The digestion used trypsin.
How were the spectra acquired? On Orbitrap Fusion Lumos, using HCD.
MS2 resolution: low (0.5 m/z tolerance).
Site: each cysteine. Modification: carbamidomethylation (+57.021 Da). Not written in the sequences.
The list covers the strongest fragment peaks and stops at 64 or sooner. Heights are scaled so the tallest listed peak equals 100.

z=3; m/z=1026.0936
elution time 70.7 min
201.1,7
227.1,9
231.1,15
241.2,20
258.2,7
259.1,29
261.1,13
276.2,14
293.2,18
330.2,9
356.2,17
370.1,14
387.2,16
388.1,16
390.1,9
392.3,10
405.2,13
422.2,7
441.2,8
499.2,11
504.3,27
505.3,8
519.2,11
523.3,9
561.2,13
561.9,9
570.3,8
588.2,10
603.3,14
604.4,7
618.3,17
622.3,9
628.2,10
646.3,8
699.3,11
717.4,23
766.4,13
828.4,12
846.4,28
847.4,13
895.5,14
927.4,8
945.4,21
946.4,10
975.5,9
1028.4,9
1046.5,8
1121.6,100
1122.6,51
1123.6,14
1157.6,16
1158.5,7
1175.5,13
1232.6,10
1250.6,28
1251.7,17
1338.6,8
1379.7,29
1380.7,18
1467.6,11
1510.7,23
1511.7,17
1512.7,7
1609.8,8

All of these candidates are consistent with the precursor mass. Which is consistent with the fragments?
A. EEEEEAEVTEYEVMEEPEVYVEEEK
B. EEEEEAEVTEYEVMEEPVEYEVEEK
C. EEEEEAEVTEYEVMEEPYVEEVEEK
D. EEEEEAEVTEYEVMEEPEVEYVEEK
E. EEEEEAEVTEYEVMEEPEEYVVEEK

Option E. How many b and y ions does each candidate match? 19 for A, 19 for B, 19 for C, 20 for D and 22 for E.

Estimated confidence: 90%
Fragment annotation:
276.2  y2
405.2  y3
504.3  y4
603.3  y5
766.4  y6
895.5  y7
1121.6  y9
1250.6  y10
1379.7  y11
1510.7  y12
1609.8  y13
259.1  b2
646.3  b5
717.4  b6
846.4  b7
945.4  b8
1046.5  b9
1175.5  b10
1338.6  b11
1467.6  b12
258.2  y2-H2O
387.2  y3-H2O
1232.6  y10-H2O
241.2  b2-H2O
370.1  b3-H2O
499.2  b4-H2O
628.2  b5-H2O
699.3  b6-H2O
828.4  b7-H2O
927.4  b8-H2O
1028.4  b9-H2O
231.1  a2
618.3  a5
505.3  y4 13C
604.4  y5 13C
847.4  b7 13C
946.4  b8 13C
1122.6  y9 13C
1251.7  y10 13C
1380.7  y11 13C
1511.7  y12 13C